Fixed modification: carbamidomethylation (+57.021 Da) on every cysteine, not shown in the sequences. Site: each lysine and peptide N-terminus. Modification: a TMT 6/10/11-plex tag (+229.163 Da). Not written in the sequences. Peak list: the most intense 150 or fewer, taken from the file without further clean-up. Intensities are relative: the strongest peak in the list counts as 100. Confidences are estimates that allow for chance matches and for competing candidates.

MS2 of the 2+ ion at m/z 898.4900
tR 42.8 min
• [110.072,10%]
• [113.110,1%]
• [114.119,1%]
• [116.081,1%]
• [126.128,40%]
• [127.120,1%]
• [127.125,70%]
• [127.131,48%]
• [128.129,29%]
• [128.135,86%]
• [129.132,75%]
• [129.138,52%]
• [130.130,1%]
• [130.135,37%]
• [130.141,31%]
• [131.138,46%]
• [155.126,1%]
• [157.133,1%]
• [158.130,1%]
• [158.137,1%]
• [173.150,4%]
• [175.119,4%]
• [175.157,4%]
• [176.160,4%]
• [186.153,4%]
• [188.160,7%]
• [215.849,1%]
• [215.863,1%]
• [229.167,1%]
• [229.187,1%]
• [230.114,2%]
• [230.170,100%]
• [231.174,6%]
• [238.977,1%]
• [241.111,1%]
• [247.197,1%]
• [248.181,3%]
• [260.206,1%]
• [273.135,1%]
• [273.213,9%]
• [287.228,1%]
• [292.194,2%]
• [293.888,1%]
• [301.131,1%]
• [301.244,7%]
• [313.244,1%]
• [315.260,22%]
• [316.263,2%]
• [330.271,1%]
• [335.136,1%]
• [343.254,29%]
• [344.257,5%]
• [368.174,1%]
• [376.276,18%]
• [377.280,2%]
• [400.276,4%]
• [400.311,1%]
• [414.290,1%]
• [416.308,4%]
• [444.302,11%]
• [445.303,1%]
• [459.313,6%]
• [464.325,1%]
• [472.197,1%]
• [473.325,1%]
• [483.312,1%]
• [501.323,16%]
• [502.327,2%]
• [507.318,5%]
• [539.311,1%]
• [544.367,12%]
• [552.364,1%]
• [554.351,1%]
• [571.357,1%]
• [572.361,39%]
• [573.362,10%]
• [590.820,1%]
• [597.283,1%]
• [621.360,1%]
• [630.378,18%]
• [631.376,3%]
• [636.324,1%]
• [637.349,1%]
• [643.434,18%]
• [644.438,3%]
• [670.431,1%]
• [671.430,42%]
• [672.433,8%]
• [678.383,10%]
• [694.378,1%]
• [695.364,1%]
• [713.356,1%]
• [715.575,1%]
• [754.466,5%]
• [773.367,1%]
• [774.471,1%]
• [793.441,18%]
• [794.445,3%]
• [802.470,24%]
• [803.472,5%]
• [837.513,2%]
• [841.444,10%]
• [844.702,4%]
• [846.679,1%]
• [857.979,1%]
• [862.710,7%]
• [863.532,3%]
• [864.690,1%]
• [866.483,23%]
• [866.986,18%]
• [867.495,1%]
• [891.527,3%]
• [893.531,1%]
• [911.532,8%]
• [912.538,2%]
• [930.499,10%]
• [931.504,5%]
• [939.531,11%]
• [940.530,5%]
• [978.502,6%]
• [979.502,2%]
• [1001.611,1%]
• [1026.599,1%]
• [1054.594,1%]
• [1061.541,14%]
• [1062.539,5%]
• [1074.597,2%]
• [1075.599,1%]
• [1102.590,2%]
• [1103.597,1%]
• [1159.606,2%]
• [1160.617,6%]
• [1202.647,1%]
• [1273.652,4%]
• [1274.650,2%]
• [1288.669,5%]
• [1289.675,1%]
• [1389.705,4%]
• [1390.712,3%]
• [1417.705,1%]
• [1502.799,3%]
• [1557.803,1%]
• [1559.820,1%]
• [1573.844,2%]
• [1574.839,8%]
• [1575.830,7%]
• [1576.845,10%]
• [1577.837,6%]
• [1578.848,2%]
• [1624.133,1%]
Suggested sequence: LTGAVMHYGNM[Oxidation]K (weak); alternatively LTGAVM[Oxidation]HYGNMK (weak)
Localization is not certain.
Ions assigned under the best match: 376.276 = y1 +K, 637.349 = y3 +NM[Oxidation], 694.378 = y4 +G, 343.254 = b1 +L, 444.302 = b2 +T, 501.323 = b3 +G, 572.361 = b4 +A, 671.430 = b5 +V, 802.470 = b6 +M, 939.531 = b7 +H, 1102.590 = b8 +Y, 1159.606 = b9 +G, 1273.652 = b10 +N, 459.313 = y2-CH4SO, 630.378 = y4-CH4SO, 793.441 = y5-CH4SO, 930.499 = y6-CH4SO, 1061.541 = y7-CH4SO, 1288.669 = y10-CH4SO, 483.312 = b3-H2O, 554.351 = b4-H2O, 315.260 = a1, 416.308 = a2, 473.325 = a3, 544.367 = a4, 643.434 = a5, 774.471 = a6, 911.532 = a7, 1074.597 = a8, 866.483 = p-CH4SO^2, 230.114 = internal TGA, 335.136 = internal YGN, 368.174 = internal VMH, 472.197 = internal HYGN, 110.072 = immonium H, 230.170 = whole tag, 126.128 = reporter ion, 127.120 = reporter ion, 127.125 = reporter ion, 127.131 = reporter ion, 128.129 = reporter ion, 128.135 = reporter ion, 129.132 = reporter ion, 129.138 = reporter ion, 130.130 = reporter ion, 130.135 = reporter ion, 130.141 = reporter ion, 131.138 = reporter ion, 231.174 = whole tag iso1, 316.263 = a1 iso1, 344.257 = b1 iso1, 377.280 = y1 iso1, 445.303 = b2 iso1, 502.327 = b3 iso1, 573.362 = b4 iso1, 631.376 = y4-CH4SO iso1, 644.438 = a5 iso1, 672.433 = b5 iso1, 794.445 = y5-CH4SO iso1, 803.472 = b6 iso1, 866.986 = p-CH4SO^2 iso1, 867.495 = p-CH4SO^2 iso2, 912.538 = a7 iso1, 931.504 = y6-CH4SO iso1, 940.530 = b7 iso1, 1062.539 = y7-CH4SO iso1, 1075.599 = a8 iso1, 1103.597 = b8 iso1, 1274.650 = b10 iso1, 1289.675 = y10-CH4SO iso1

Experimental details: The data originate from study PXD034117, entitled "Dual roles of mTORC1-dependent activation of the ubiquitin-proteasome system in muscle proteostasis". Taxonomy: Mus musculus. Sample details: material: skeletal muscle. Digest: trypsin. Instrument | Q Exactive HF.